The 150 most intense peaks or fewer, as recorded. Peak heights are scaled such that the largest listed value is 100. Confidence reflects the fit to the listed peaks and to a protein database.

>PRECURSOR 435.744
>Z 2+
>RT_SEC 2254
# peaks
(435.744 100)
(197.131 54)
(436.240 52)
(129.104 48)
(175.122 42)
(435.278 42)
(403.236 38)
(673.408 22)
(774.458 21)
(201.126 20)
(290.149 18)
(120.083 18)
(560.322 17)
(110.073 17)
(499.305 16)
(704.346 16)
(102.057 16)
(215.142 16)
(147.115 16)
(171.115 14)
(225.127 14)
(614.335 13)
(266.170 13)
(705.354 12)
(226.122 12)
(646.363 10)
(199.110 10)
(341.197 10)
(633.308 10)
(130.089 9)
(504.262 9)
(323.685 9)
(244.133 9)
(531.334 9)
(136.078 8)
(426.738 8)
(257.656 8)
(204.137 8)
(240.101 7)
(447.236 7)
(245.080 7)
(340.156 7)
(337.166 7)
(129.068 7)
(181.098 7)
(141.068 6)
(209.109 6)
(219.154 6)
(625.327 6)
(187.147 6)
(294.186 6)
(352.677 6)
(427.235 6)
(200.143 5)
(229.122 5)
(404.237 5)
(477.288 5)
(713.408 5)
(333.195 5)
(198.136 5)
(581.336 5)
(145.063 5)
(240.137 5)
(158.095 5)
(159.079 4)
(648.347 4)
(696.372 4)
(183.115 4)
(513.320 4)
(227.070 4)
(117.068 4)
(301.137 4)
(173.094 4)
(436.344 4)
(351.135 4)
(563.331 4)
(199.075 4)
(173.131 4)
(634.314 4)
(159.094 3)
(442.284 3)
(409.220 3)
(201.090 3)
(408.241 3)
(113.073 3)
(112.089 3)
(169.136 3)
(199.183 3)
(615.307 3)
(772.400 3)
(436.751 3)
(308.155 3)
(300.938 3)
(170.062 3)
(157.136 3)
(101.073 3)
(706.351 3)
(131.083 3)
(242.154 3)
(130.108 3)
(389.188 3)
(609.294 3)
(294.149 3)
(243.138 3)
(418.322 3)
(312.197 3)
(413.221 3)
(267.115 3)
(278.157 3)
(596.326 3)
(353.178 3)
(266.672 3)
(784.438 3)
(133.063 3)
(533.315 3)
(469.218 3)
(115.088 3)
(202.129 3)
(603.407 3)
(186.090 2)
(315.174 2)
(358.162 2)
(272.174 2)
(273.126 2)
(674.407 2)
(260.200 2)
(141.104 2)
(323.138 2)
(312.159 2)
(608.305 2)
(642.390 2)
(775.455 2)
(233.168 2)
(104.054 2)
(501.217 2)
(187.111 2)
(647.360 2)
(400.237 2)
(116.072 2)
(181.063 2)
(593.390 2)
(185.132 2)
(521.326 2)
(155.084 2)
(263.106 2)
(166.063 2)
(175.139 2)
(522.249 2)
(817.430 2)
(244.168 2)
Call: [-17.0265]-QLDKLDR, 0.98
Mods: cyclisation to pyroglutamate on the N-terminus; Chemical formula: C37H63N11O13; Matched intensity: 33%; Source protein: ABC transporter ATP-binding protein (CNY62_02695, A0A1D2L7Y9); Residues: 299-305; Species: Brochothrix thermosphacta; Precursor neutral mass: 869.473 Da; Order not fixed by the main ion series: Q1-L2
Matched peaks: 101.073 imm Q, 112.089 imm R-NH3, 158.095 y1-NH3, 175.122 y1, 197.131 a2, 198.136 a2 13C, 225.127 b2, 257.656 y4-NH3++, 266.170 y4++, 266.672 y4++ 13C, 273.126 y2-NH3, 290.149 y2, 312.159 a3, 315.174 y5-NH3++, 323.685 y5++, 340.156 b3, 403.236 y3, 404.237 y3 13C, 426.738 prec-H2O++, 427.235 prec-H2O++ 13C, 435.744 prec++, 513.320 y4-H2O, 531.334 y4, 563.331 b5-H2O, 581.336 b5, 646.363 y5, 696.372 b6

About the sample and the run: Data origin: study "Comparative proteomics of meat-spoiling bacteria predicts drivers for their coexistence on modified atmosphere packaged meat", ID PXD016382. Sample details: material: bacterial cells; medium: meat simulation medium; time: exponential growth phase. Digestion: trypsin. Acquisition details: instrument Q Exactive HF-X, fragmentation HCD.